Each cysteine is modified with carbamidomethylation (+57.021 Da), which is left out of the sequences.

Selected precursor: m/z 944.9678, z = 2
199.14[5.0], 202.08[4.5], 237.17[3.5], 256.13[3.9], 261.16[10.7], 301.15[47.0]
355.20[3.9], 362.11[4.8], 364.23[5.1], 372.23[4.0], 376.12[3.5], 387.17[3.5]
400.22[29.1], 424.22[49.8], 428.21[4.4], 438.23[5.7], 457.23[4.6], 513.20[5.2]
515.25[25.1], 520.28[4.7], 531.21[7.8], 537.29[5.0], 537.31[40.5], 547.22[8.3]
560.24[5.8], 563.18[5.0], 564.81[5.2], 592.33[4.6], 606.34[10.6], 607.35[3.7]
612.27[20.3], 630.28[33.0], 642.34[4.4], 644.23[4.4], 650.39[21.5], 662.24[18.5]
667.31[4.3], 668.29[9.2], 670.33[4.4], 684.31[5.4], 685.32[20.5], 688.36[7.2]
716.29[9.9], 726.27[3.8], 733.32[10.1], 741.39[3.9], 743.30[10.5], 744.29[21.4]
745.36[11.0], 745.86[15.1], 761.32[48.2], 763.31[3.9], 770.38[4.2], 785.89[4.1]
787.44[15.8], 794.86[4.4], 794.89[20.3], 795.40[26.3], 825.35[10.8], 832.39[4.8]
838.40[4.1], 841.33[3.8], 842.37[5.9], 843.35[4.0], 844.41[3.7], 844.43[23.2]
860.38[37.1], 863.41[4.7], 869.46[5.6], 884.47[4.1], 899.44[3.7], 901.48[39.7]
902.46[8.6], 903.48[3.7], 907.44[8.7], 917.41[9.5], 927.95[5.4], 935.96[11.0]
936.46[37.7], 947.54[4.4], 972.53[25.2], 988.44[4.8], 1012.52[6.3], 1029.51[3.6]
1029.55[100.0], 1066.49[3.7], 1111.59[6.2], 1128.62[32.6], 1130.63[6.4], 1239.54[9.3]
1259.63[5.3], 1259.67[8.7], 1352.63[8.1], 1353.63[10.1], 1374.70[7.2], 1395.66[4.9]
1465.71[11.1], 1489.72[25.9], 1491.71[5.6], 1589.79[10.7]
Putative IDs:
  SNVVDDMVGANHLLYNK (99%)
Formula: C81H129N23O27S
Calculated monoisotopic mass: 1887.9149 Da
Cleavages seen: 14 of 16
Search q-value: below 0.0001
Precursor neutral mass: 1887.921 Da
Assignments: y2 261.16 | y3 424.22 | y4 537.31 | y5 650.39 | y6 787.44 | y7 901.48 | y8 972.53 | y9 1029.55 | y10 1128.62 | y10++ 564.81 | y11 1259.67 | y12 1374.70 | y13 1489.72 | y13++ 745.36 | y14++ 794.89 | y15++ 844.43 | b2 202.08 | b3 301.15 | b4 400.22 | b5 515.25 | b6 630.28 | b7 761.32 | b8 860.38 | b9 917.41 | b10 988.44 | b12 1239.54 | b13 1352.63 | b14 1465.71 | y4-NH3 520.28 | y7-NH3 884.47 | y9-NH3 1012.52 | y10-NH3 1111.59 | y14-H2O++ 785.89 | b6-H2O 612.27 | b7-H2O 743.30 | b7-NH3 744.29 | b8-H2O 842.37 | b8-NH3 843.35 | b13-NH3++ 668.29 | b16-NH3++ 863.41 | a7 733.32 | prec-H2O++ 935.96 | prec-NH3++ 936.46 | int. HLL 364.23 | y13++ 13C 745.86 | y14++ 13C 795.40 | b13 13C 1353.63

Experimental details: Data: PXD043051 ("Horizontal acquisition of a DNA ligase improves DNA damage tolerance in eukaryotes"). The analysed material came from Adineta vaga. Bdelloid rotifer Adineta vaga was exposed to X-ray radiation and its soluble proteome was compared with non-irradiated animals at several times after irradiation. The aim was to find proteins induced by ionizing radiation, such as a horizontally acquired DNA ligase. Conditions of this sample: material: whole animal soluble protein extract. The proteins underwent trypsin digestion. Acquired on timsTOF Pro.